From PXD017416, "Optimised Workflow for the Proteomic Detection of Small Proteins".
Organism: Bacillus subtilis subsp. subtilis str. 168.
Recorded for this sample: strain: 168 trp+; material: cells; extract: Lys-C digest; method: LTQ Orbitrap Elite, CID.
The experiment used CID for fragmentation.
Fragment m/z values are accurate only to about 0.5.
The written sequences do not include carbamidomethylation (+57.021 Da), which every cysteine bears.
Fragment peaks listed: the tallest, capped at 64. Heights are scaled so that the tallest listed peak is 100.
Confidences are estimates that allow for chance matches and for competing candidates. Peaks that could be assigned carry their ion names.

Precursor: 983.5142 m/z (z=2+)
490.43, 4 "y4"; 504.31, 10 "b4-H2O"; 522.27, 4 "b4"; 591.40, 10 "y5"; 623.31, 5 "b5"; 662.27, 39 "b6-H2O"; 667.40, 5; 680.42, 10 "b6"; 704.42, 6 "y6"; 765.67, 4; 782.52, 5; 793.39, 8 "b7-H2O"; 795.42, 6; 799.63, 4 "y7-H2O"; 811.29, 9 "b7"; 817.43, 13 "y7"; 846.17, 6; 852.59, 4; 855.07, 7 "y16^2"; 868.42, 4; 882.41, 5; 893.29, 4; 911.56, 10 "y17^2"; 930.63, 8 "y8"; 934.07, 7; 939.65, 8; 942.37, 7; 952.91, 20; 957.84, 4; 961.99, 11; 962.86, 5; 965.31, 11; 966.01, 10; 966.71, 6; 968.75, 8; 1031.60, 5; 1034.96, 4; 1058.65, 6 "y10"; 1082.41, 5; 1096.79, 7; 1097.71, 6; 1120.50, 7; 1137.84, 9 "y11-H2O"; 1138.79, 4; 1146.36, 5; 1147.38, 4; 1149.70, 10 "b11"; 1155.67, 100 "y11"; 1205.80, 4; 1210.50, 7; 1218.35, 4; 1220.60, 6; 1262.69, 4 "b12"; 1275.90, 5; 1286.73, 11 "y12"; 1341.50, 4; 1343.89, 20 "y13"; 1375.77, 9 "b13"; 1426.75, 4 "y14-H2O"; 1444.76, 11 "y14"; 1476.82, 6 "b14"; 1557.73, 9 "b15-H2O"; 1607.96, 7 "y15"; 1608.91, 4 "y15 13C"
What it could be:
1. (+43.01)-TITYTGMPAGILLTVEDK: 0.90
Bonds covered: 13 of 17
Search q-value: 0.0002
From protein: UPF0173 metal-dependent hydrolase YtkL (ytkL, Q795U4)
Protein positions: 119-136